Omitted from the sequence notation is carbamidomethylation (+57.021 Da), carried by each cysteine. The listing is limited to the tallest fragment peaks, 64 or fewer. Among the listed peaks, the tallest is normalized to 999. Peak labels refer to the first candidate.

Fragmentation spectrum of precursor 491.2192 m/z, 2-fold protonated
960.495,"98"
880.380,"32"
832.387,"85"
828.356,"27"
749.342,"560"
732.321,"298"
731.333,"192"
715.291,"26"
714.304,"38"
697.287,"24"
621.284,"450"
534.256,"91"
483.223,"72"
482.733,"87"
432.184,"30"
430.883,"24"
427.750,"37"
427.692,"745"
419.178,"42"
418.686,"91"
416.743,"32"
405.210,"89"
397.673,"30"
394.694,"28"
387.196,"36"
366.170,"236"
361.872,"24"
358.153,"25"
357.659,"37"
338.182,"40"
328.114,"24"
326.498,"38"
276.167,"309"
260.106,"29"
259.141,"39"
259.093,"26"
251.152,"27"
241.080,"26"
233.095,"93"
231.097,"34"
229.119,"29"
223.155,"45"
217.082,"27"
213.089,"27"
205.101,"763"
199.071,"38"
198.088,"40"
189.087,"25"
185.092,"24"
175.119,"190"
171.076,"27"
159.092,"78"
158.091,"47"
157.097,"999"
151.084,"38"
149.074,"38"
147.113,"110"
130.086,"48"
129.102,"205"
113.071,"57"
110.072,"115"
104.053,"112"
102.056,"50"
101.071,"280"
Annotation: 101.071 [imm. Q], 102.056 [imm. E], 104.053 [imm. M], 158.091 [y1-17], 175.119 [y1], 189.087 [SE-28 internal], 199.071 [SE-18 internal], 205.101 [a2], 213.089 [ET-18 internal], 217.082 [SE internal], 231.097 [ET internal], 233.095 [b2], 241.080 [EE-18 internal], 259.093 [EE internal], 259.141 [y2-17], 260.106 [MQ internal], 276.167 [y2], 366.170 [y6-18^2], 387.196 [y3-18], 405.210 [y3], 432.184 [y7-17^2], 534.256 [y4], 621.284 [y5], 731.333 [y6-18], 732.321 [y6-17], 749.342 [y6], 880.380 [y7]
Plausible peptides: {"TMQSEETR": "almost certain"}
PTMs: none
Calculated monoisotopic mass: 980.4233 Da
Error: +0.5 ppm
Share of listed intensity explained: 54%
Neutral mass: 980.424 Da
Order not shown by the fragments: none

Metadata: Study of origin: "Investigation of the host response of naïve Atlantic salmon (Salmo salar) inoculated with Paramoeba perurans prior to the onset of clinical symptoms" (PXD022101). Species: Salmo salar. Sample details: material: blood serum. The protein sample was treated with trypsin for digestion. MS2 spectra: HCD, acquired on Q Exactive.